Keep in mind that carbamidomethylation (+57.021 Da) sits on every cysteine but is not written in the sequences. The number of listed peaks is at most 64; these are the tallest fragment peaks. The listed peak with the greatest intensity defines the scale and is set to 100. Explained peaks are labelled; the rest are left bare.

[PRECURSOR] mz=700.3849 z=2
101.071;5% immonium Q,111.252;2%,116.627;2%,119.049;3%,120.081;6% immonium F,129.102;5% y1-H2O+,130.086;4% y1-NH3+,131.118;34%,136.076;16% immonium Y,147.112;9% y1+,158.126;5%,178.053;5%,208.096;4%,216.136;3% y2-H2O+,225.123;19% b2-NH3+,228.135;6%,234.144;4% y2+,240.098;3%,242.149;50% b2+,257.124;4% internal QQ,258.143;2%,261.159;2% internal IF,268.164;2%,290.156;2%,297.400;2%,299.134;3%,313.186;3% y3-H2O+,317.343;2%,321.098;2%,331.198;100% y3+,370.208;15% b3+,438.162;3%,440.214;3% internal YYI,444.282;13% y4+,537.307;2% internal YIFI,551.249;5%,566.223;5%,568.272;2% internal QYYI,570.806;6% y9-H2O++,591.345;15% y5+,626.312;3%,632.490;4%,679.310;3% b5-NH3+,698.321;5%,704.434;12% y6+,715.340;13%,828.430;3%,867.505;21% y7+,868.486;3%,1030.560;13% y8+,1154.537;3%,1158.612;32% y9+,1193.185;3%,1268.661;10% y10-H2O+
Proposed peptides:
- LQQYYIFIPSK (99%)
Elemental formula: C69H102N14O17; Matched intensity: 74%; Cleavages seen: 9 of 10; Observed mass: 1398.755 Da; Stretches of unproven order: L1-Q2

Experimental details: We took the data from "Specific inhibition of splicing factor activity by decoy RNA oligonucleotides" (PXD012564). The sample was obtained from Homo sapiens. Sample conditions: strain: HEK293; material: nuclear extract; extract: biotinylated RNA oligonucleotide pull-down. Proteolytic enzyme: trypsin. Data acquired on Q Exactive. Note that fragments of known charge are reported as if singly charged.